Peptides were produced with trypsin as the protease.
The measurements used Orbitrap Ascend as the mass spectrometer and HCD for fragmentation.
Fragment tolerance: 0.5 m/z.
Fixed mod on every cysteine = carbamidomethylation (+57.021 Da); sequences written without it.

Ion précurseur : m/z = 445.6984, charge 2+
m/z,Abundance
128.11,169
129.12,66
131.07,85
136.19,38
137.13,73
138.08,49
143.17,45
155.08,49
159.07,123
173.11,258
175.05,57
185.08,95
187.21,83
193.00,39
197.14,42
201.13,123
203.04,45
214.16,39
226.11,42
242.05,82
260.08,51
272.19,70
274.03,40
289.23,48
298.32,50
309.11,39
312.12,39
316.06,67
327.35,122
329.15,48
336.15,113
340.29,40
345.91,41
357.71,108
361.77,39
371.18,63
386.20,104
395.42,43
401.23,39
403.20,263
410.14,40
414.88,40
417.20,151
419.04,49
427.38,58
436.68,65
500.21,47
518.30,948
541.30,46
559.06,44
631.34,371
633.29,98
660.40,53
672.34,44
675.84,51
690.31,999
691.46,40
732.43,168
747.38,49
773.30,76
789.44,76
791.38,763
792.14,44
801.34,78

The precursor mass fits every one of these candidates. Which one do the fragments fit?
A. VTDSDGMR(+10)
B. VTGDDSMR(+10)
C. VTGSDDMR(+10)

Answer: B

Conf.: very high
Assignments: 173.11 (a2) | 185.08 (y1) | 201.13 (b2) | 386.20 (y3-NH3) | 403.20 (y3) | 500.21 (y4-H2O) | 518.30 (y4) | 633.29 (y5) | 672.34 (y6-H2O) | 690.31 (y6) | 691.46 (y6 M+1) | 773.30 (y7-H2O) | 791.38 (y7)